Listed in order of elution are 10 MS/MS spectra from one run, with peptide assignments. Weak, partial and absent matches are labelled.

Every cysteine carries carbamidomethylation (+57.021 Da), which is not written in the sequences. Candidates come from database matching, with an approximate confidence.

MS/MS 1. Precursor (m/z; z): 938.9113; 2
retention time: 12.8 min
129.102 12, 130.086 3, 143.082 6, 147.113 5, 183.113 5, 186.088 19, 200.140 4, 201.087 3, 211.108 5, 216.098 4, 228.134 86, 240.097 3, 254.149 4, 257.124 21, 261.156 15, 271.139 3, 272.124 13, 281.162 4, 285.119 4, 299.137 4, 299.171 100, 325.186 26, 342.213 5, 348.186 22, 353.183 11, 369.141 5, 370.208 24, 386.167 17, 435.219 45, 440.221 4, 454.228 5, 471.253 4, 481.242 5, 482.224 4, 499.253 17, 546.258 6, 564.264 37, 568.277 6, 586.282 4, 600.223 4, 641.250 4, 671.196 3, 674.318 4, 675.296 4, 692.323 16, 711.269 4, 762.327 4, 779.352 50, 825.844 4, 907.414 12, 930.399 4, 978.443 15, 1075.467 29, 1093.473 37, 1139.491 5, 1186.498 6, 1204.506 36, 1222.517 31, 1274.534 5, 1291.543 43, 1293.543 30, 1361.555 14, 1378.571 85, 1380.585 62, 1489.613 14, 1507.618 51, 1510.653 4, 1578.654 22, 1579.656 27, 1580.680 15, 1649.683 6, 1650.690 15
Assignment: LNAAESSEN[Ammonia-loss]AQSQESSNK (fair)
Matched peaks: y1 at 147.113; y2 at 261.156; y3 at 348.186; y4 at 435.219; y5 at 564.264; y6 at 692.323; y7 at 779.352; y8 at 907.414; y9 at 978.443; y10 at 1075.467; y11 at 1204.506; y12 at 1291.543; y13 at 1378.571; y14 at 1507.618; y15 at 1578.654; y16 at 1649.683; b2 at 228.134; b3 at 299.171; b4 at 370.208; b5 at 499.253; b6 at 586.282; y1-H2O at 129.102; y1-NH3 at 130.086; y5-H2O at 546.258; y6-H2O at 674.318; y6-NH3 at 675.296; y7-NH3 at 762.327; y11-H2O at 1186.498; y13-NH3 at 1361.555; y14-H2O at 1489.613; b2-NH3 at 211.108; b3-H2O at 281.162; b4-NH3 at 353.183; b5-H2O at 481.242; b5-NH3 at 482.224; b6-H2O at 568.277; a2 at 200.140; a4 at 342.213; a5 at 471.253; p-NH3^2+ at 930.399; internal AA at 143.082; internal NA at 186.088; internal AE at 201.087; internal QS at 216.098; internal NAA at 257.124; internal AAE at 272.124; internal NAAE at 386.167; y15 isotope at 1579.656

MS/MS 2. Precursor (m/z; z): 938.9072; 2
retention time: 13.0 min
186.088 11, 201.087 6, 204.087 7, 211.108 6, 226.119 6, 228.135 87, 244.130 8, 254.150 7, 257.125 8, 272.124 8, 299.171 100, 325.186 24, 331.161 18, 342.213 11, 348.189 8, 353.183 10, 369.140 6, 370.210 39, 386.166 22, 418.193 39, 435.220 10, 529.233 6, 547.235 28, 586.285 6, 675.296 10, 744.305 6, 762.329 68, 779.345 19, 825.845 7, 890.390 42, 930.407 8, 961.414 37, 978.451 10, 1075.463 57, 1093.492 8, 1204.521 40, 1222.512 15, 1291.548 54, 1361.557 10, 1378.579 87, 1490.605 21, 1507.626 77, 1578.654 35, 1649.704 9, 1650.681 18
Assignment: unknown

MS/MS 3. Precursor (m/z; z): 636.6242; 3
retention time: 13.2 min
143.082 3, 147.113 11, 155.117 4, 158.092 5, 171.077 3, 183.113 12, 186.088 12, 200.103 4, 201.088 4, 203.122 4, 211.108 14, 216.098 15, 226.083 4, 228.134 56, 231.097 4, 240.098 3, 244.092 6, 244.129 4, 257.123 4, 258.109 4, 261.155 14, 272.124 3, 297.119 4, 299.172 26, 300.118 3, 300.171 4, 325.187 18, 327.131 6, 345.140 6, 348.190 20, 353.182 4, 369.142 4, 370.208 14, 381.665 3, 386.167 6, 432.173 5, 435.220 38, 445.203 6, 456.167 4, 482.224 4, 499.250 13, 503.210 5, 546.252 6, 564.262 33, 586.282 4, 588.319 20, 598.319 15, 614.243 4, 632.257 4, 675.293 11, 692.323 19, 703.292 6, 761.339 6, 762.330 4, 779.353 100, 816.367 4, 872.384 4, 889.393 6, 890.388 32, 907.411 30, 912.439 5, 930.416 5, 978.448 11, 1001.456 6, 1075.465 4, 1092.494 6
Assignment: LNAAESSE[Methyl]NAQSQESSNK (good)
Modifications: methylation on E8; Precursor error: +0.2 ppm
Matched peaks: y1 at 147.113; y2 at 261.155; y3 at 348.190; y4 at 435.220; y5 at 564.262; y6 at 692.323; y7 at 779.353; y8 at 907.411; y9 at 978.448; y10 at 1092.494; b2 at 228.134; b3 at 299.172; b4 at 370.208; b5 at 499.250; b6 at 586.282; b8 at 816.367; b9 at 930.416; b10 at 1001.456; y2-NH3 at 244.129; y5-H2O at 546.252; y6-NH3 at 675.293; y7-H2O at 761.339; y7-NH3 at 762.330; y7-NH3^2+ at 381.665; y8-H2O at 889.393; y8-NH3 at 890.388; y8-H2O^2+ at 445.203; y10-NH3 at 1075.465; b2-NH3 at 211.108; b4-NH3 at 353.182; b5-NH3 at 482.224; internal AA at 143.082; internal NA-CO at 158.092; internal NA at 186.088; internal AQ at 200.103; internal AE at 201.088; internal QS at 216.098; internal SE[Methyl] at 231.097; internal E[Methyl]N-H2O at 240.098; internal NAA at 257.123; internal E[Methyl]N at 258.109; internal AAE at 272.124; internal SE[Methyl]N-H2O at 327.131; internal SE[Methyl]N at 345.140; internal NAAE at 386.167; internal SSE[Methyl]N at 432.173

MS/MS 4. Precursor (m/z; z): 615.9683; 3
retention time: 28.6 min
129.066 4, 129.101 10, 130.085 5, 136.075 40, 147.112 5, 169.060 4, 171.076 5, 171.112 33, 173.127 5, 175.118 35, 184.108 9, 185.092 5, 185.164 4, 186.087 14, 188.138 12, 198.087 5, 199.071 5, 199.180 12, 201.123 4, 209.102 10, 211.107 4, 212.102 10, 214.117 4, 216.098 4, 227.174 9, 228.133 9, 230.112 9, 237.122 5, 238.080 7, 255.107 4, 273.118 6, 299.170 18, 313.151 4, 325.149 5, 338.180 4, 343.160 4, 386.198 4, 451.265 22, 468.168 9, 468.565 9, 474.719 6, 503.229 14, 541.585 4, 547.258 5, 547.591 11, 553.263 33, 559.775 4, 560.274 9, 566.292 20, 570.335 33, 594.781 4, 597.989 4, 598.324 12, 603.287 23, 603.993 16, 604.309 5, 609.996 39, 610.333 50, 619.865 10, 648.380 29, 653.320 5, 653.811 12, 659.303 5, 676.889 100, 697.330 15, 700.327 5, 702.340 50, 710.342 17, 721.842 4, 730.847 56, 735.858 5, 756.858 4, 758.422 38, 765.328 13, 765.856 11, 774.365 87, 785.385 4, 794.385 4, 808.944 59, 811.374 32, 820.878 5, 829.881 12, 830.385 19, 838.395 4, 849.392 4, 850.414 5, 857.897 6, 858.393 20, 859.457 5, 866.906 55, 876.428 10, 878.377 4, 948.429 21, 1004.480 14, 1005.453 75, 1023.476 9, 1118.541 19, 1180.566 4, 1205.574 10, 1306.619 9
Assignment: unknown

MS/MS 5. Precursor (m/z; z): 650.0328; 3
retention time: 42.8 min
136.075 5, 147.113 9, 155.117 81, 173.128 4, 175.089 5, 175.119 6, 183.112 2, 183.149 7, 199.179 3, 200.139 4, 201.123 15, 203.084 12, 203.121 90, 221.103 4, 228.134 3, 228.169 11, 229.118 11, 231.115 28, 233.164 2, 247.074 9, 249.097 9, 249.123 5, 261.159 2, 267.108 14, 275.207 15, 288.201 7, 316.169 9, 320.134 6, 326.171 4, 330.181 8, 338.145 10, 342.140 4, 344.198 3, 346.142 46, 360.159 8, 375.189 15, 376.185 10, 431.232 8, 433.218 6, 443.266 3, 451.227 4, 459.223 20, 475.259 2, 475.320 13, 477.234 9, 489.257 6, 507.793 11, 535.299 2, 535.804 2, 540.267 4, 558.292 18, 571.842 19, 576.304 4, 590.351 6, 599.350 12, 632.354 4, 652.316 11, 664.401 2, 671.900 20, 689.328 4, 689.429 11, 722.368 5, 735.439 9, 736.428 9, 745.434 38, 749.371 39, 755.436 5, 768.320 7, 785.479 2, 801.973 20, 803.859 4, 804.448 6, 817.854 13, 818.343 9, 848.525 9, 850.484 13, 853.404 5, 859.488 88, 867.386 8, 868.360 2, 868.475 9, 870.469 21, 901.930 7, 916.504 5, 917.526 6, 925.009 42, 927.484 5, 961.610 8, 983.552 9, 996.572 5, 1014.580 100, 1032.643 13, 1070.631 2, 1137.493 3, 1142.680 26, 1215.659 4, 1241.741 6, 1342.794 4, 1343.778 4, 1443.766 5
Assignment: VMDLFTVKPIDAE[Methyl]SIKK (fair) or VMDLFTVKPID[Methyl]AESIKK (speculative)
Matched peaks (first sequence): y1 at 147.113; y2 at 275.207; y4 at 475.320; y7 at 804.448; y8 at 917.526; y9 at 1014.580; y9^2+ at 507.793; y10 at 1142.680; y10^2+ at 571.842; y11 at 1241.741; y12 at 1342.794; y12^2+ at 671.900; y13^2+ at 745.434; y14^2+ at 801.973; y15^2+ at 859.488; y16^2+ at 925.009; b2 at 231.115; b3 at 346.142; b4 at 459.223; y9-H2O at 996.572; y13-H2O^2+ at 736.428; y15-H2O^2+ at 850.484; b6-H2O at 689.328; b8-H2O at 916.504; a2 at 203.121; a4 at 431.232; internal TV-CO at 173.128; internal TV-H2O at 183.112; internal TV at 201.123; internal VK at 228.169; internal DL at 229.118; internal LF-CO at 233.164; internal MD at 247.074; internal FT at 249.123; internal LF at 261.159; internal PID at 326.171; internal MDL at 360.159; internal DLF at 376.185; internal DLFT at 477.234; internal PIDAE[Methyl] at 540.267

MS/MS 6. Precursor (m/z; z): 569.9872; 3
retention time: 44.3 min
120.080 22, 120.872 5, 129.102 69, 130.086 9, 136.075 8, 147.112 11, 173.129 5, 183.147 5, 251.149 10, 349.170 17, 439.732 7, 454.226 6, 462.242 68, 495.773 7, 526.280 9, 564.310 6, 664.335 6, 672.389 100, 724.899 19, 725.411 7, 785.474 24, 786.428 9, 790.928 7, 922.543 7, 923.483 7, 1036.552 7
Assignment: unassigned

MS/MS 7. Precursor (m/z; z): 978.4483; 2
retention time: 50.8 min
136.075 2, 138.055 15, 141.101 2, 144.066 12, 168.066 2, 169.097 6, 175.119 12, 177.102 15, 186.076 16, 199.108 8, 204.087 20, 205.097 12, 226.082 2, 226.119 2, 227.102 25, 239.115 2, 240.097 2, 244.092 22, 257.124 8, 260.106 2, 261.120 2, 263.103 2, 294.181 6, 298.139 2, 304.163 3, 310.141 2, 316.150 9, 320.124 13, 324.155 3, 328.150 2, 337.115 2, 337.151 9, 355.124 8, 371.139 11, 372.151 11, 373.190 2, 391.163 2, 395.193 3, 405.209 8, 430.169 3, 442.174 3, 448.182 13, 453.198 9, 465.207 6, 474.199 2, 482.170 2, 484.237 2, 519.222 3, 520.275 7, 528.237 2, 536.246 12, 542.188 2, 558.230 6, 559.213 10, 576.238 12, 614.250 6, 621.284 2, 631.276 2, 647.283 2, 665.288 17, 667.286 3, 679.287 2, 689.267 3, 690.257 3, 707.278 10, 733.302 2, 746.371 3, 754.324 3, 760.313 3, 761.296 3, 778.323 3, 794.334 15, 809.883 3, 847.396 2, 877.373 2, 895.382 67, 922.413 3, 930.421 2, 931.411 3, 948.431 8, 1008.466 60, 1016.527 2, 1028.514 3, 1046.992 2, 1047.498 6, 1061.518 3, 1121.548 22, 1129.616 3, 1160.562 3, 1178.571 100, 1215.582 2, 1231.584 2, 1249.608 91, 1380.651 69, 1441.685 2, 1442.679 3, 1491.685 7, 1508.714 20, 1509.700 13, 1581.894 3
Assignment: unidentified

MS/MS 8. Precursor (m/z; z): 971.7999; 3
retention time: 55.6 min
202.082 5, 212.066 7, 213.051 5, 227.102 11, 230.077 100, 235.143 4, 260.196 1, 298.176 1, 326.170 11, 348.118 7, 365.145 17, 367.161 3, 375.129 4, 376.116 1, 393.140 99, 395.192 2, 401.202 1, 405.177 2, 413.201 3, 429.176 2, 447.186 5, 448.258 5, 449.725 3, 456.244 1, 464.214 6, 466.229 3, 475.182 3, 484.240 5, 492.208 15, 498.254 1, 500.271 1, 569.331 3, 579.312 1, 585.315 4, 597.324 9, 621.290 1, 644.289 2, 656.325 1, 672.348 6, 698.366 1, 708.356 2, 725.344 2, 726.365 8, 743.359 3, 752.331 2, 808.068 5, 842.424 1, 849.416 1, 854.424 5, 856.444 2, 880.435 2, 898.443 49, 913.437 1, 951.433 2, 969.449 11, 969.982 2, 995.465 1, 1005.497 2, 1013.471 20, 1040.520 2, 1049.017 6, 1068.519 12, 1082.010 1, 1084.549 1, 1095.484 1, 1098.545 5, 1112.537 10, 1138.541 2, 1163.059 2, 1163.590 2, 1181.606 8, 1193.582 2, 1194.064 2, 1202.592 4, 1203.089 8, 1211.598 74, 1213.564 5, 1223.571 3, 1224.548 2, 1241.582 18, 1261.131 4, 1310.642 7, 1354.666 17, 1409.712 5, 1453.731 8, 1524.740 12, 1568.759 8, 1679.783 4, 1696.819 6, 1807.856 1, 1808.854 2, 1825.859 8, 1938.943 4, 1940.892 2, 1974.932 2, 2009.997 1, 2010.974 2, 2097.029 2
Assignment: no reliable match

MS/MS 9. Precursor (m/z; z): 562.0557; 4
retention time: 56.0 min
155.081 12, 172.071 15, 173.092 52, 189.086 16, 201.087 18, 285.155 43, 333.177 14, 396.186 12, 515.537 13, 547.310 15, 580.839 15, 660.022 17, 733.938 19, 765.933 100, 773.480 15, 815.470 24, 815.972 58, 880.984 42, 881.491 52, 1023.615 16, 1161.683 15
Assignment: no reliable match

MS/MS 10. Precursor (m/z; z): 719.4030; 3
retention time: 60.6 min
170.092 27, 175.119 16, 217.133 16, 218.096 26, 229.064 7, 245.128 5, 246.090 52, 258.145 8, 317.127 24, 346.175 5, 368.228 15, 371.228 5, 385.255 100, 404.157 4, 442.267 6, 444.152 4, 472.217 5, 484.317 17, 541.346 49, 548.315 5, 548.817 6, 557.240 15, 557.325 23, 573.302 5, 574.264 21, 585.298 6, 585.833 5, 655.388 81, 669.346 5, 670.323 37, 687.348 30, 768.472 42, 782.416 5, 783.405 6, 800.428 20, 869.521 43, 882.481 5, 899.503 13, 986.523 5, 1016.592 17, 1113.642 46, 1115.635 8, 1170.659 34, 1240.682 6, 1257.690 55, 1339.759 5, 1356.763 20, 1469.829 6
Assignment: not identified

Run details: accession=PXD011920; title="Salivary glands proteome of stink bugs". Sample details: material: salivary glands (mature females); extract: soluble protein, trypsin digest. Protease used: trypsin. For these measurements the instrument was Q Exactive Plus.